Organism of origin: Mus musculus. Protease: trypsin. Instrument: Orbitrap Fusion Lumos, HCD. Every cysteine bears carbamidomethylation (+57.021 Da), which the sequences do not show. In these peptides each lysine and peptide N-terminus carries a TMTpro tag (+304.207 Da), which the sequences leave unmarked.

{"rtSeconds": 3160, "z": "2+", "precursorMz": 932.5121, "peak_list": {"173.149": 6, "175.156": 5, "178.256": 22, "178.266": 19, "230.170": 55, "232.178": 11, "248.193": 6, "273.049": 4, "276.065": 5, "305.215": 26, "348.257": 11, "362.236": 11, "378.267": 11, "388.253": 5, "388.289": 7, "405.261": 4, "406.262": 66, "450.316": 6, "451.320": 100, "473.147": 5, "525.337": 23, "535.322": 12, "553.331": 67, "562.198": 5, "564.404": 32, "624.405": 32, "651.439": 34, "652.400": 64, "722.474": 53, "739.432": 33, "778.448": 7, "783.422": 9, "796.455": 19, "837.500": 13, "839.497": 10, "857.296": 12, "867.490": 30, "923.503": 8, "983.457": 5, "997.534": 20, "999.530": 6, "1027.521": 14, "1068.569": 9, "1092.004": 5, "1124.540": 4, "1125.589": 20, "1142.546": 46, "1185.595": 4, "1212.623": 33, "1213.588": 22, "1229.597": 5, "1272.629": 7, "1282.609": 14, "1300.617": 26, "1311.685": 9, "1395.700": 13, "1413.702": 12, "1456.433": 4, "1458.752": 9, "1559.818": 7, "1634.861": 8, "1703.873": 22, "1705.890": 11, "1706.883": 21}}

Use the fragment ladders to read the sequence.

For precursor m/z 932.5121 and charge 2+: neutral mass 1863.010 Da.

y series, C-terminal end first, starting from the mass of water plus a proton (19.018):
y1 451.320: +432.302 = K(+304.21)
y2 564.404: +113.084 = L/I
y3 651.439: +87.035 = S
y4 722.474: +71.035 = A
y5 837.500: +115.026 = D
y6 997.534: +160.034 = C(+57.02)
y7 1068.569: +71.035 = A
y8 1125.589: +57.020 = G
y9 1212.623: +87.034 = S
y10 1311.685: +99.062 = V
y11 1458.752: +147.067 = F
Spacing between the final y ion and MH+: 405.26 = T with the terminal +304.21

The b-ion series, read from the N-terminus, with a start of 1.007 (one proton):
b1 406.262: +405.255 = T with the terminal +304.21
b2 553.331: +147.069 = F
b3 652.400: +99.069 = V
b4 739.432: +87.032 = S
b5 796.455: +57.023 = G
b6 867.490: +71.035 = A
b7 1027.521: +160.031 = C(+57.02)
b8 1142.546: +115.025 = D
b9 1213.588: +71.042 = A
b10 1300.617: +87.029 = S
b11 1413.702: +113.085 = L/I
Gap from the last b ion to MH+ - H2O: 432.30 = K(+304.21)

The peptide comes out as TFVSGACDASIK, calculated mass 1863.006 Da. These steps cannot tell L from I.

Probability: 99%
Assigned peaks: y1 (451.320) | y2 (564.404) | y3 (651.439) | y4 (722.474) | y5 (837.500) | y6 (997.534) | y7 (1068.569) | y8 (1125.589) | y9 (1212.623) | y10 (1311.685) | y11 (1458.752) | b1 (406.262) | b2 (553.331) | b3 (652.400) | b4 (739.432) | b5 (796.455) | b6 (867.490) | b7 (1027.521) | b8 (1142.546) | b9 (1213.588) | b10 (1300.617) | b11 (1413.702) | b2-18 (535.322) | b5-18 (778.448) | b8-18 (1124.540) | b10-18 (1282.609) | b11-18 (1395.700) | a1 (378.267) | a2 (525.337) | a3 (624.405) | a6 (839.497) | a7 (999.530) | a9 (1185.595) | a10 (1272.629) | parent-18^2 (923.503) | internal CD (276.065) | tag ion (305.215)